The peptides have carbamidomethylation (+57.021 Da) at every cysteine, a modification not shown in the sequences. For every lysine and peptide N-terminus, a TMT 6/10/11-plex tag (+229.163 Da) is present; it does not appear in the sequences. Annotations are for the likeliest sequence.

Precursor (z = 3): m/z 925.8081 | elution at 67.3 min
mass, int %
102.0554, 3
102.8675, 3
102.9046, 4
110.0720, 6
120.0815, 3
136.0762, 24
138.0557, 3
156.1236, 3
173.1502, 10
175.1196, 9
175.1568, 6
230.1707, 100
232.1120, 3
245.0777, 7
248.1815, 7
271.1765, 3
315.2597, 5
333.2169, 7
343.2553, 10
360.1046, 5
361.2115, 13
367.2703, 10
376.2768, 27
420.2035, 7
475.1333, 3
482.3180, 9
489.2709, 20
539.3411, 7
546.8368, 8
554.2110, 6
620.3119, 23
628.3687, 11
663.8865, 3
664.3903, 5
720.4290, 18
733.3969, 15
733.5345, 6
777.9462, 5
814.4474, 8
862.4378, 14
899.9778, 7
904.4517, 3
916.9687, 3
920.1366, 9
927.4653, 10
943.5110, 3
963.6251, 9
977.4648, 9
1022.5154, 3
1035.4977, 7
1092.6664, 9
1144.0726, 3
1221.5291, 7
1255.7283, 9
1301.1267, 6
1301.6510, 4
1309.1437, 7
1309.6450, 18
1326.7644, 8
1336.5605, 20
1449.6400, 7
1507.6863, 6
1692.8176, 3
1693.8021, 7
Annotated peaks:
- E immonium, 102.0554
- Y immonium, 136.0762
- whole tag, 230.1707
- int. ED, 245.0777
- a1, 333.2169
- int. DED, 360.1046
- b1, 361.2115
- y2(2+), 367.2703
- y1, 376.2768
- int. DEDD, 475.1333
- y4(2+), 482.3180
- b2, 489.2709
- y5(2+), 546.8368
- b3, 620.3119
- y6(2+), 628.3687
- y7(2+), 663.8865
- y7(2+) M+1, 664.3903
- y8(2+), 720.4290
- b4, 733.3969
- y2, 733.5345
- y9(2+), 777.9462
- b5, 862.4378
- y11(2+), 899.9778
- precursor-NH3(3+), 920.1366
- y4, 963.6251
- b6, 977.4648
- y5, 1092.6664
- y15(2+), 1144.0726
- b8, 1221.5291
- y6, 1255.7283
- y7, 1326.7644
- b9, 1336.5605
- b10, 1449.6400
Interpretation: MQMLEDEDDLAYETEKK
Reliability: near certain
Other possibilities: nothing close
PTMs: only the fixed ones | Elemental formula: C111[13C]12H198N23[15N]3O41S2 | Error: +2.2 ppm | Share of listed intensity explained: 70% | Bond coverage: 14 of 16 | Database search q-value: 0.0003 | Organism: Oreochromis niloticus | Neutral mass: 2774.402 Da | Order not shown by the fragments: E7-D8, T14-E15

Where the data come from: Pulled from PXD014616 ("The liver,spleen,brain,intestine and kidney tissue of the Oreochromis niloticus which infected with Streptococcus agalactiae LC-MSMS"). The sample material stems from Oreochromis niloticus niloticus. Protein digestion was performed with trypsin. Acquired on Q Exactive with HCD.